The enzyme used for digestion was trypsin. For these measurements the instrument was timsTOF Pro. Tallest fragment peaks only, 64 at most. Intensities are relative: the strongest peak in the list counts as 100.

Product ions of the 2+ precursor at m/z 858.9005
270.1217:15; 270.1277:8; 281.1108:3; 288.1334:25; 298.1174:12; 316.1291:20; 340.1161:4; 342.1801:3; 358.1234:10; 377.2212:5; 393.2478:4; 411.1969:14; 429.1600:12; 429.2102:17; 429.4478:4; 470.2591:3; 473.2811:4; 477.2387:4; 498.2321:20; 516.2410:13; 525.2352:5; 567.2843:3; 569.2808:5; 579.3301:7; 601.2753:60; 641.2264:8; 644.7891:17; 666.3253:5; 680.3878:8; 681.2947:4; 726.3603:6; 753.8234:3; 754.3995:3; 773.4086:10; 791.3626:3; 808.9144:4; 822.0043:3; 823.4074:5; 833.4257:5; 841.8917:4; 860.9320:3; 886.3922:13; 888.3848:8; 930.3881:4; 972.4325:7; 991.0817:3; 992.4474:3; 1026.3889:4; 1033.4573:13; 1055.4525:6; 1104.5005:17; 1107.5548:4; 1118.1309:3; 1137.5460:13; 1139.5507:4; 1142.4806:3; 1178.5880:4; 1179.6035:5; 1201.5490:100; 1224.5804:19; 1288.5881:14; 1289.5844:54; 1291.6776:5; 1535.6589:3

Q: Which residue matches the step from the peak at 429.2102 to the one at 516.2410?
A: Taking the difference yields 87.0308, in agreement with serine (S), residue mass 87.0320.

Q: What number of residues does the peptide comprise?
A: 13 residues long.

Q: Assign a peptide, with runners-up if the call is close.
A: EWISPAFC[Carbamidomethyl]M[Oxidation]WFVK
Estimated confidence: 99%

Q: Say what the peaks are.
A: 288.1334 a2; 298.1174 b2-H2O; 316.1291 b2; 393.2478 y3; 411.1969 b3-H2O; 429.2102 b3; 498.2321 b4-H2O; 516.2410 b4; 569.2808 y9-CH4SO++; 579.3301 y4; 601.2753 y9++; 644.7891 y10++; 666.3253 b6-H2O; 726.3603 y5; 886.3922 y6; 1033.4573 y7; 1104.5005 y8; 1137.5460 y9-CH4SO; 1201.5490 y9; 1224.5804 y10-CH4SO; 1288.5881 y10

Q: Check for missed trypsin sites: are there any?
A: None present.

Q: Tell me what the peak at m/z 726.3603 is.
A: The annotation at m/z 726.3603 is y5, which stands for the last 5 residues (MWFVK), charge 1+.